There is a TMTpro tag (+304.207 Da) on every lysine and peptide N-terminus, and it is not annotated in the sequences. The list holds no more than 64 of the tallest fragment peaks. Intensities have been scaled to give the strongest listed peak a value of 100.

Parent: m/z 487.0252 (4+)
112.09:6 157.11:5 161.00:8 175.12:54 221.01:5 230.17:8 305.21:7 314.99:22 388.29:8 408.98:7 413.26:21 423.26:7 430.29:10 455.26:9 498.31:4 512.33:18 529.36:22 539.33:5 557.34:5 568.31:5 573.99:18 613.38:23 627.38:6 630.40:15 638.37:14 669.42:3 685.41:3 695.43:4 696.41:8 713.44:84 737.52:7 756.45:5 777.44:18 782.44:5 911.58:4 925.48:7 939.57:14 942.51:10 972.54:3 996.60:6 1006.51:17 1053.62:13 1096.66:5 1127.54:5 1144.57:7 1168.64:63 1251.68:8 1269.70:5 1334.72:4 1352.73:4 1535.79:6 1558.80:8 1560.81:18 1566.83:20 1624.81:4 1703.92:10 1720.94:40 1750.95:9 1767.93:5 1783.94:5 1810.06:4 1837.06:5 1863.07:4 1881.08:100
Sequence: KSDGGDM[+15.9949]TVVRR, probability 99%
Bonds covered: 9 of 11 | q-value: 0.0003 | Protein's organism: Mus musculus | Precursor neutral mass: 1944.072 Da | Order not fixed by the main ion series: S2-D3, V10-R11
Assigned peaks: 175.12 [y1], 430.29 [y3], 529.36 [y4], 630.40 [y5], 777.44 [y6], 1006.51 [y9], 737.52 [b1], 939.57 [b3], 996.60 [b4], 1053.62 [b5], 1168.64 [b6], 157.11 [y1-H2O], 413.26 [y3-NH3], 512.33 [y4-NH3], 613.38 [y5-NH3], 713.44 [y6-CH4SO], 942.51 [y9-CH4SO], 1144.57 [y11-CH4SO], 1251.68 [b7-CH4SO], 1352.73 [b8-CH4SO], 911.58 [a3], 112.09 [immonium R-NH3], 305.21 [tag ion]

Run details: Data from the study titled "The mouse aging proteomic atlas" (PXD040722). Biological source: Mus musculus. Sample conditions: strain: C57BL/6J; genotype: wild type; mixed in run: ages 6, 15, 24 and 30 months. Proteolysis was carried out with trypsin. Acquired on Orbitrap Fusion Lumos.